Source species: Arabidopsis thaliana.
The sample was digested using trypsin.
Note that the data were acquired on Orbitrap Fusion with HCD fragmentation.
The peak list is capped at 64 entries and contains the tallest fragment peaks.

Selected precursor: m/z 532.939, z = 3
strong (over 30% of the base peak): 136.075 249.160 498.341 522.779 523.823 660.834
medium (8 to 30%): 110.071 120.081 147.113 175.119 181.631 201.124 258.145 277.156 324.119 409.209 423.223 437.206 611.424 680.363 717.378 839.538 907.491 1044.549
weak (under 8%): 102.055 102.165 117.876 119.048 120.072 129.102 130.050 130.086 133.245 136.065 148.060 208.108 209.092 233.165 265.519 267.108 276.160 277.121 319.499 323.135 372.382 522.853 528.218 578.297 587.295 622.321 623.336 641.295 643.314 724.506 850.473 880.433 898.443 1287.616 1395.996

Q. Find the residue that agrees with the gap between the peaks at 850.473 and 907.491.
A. That is a gap of 57.018, so it matches glycine (G) (residue mass 57.021).

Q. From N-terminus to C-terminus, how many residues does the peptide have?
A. The peptide has 14 residues.

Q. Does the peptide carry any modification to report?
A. No, none to report.

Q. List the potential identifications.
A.
  YLFEHGGIGSLFEK (confidence 0.99)

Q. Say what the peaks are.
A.
102.055  imm. E
110.071  imm. H
120.081  imm. F
129.102  y1-H2O
130.086  y1-NH3
136.075  imm. Y
147.113  y1
201.124  SL internal
249.160  a2
258.145  y2-H2O
267.108  EH internal
276.160  y2
277.121  FE internal
277.156  b2
423.223  y3
522.779  y10^2
578.297  y11-H2O^2
587.295  y11^2
623.336  y5
660.834  y12^2
680.363  y6
717.378  y13^2
850.473  y8
907.491  y9
1044.549  y10

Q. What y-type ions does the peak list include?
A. y1, y2, y3, y5, y6, y8, y9, y10, y11, y12 and y13.